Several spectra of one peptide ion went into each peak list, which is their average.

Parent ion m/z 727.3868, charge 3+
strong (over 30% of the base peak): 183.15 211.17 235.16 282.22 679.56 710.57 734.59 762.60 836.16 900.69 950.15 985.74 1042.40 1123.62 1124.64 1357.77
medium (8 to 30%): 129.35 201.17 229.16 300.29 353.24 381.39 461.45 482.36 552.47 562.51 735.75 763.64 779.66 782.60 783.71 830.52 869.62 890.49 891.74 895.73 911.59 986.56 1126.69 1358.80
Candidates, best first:
  PLAVELSLPHPDGQQHGAVSK, 99%
Mods: none
Chemical formula: C96H154N28O30
Order not shown by the fragments: P9-H10, P11-D12, G13-H16, G17-K21
Peak identities: {"461.45": "y5+", "911.59": "y9+", "1123.62": "y11+", "562.51": "y11++", "1357.77": "y13+", "679.56": "y13++", "779.66": "y15++", "836.16": "y16++", "900.69": "y17++", "950.15": "y18++", "985.74": "y19++", "1042.40": "y20++", "211.17": "b2+", "282.22": "b3+", "381.39": "b4+", "710.57": "b7+", "891.74": "y17-H2O++", "183.15": "a2+", "482.36": "a5+", "1126.69": "a11+", "1124.64": "y11+ isotope", "1358.80": "y13+ isotope"}

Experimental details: The sample was prepared from Zea mays. Precursors were fragmented using HCD. Fragment m/z values are accurate only to about 0.5.